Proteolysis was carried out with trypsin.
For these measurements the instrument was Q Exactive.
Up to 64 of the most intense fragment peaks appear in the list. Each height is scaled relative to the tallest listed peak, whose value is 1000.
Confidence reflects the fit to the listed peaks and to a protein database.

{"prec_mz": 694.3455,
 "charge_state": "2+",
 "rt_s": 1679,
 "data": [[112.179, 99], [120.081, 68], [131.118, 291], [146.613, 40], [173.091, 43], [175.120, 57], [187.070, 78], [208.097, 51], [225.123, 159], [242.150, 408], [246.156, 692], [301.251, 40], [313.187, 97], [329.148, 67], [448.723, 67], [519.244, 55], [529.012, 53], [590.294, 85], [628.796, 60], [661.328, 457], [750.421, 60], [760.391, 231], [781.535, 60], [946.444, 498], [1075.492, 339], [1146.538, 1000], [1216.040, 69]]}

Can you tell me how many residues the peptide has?
A total of 14 residues.

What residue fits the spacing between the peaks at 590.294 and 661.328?
Delta = 71.034; match: alanine (A) (residue mass 71.037).

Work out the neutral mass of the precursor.
1386.676 Da, from (m/z − 1.00728) × 2.

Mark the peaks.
{"175.120": "y1", "246.156": "y2", "519.244": "y5", "590.294": "y6", "661.328": "y7", "760.391": "y8", "946.444": "y10", "1075.492": "y11", "1146.538": "y12", "242.150": "b2", "313.187": "b3", "628.796": "y13-H2O(2+)", "225.123": "b2-NH3", "187.070": "int EG", "329.148": "int QAE"}

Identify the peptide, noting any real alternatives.
1. IQAEGEVAAASDAR, 0.99

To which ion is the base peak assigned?
At m/z 1146.538: y12, corresponding to the last 12 residues (AEGEVAAASDAR), charge 1+.

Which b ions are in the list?
b2 and b3.

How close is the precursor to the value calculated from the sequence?
Against the calculated m/z of 694.3442, the error is +1.8 ppm.

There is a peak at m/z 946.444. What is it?
For m/z 946.444, the assignment is y10: the last 10 residues (GEVAAASDAR), charge 1+.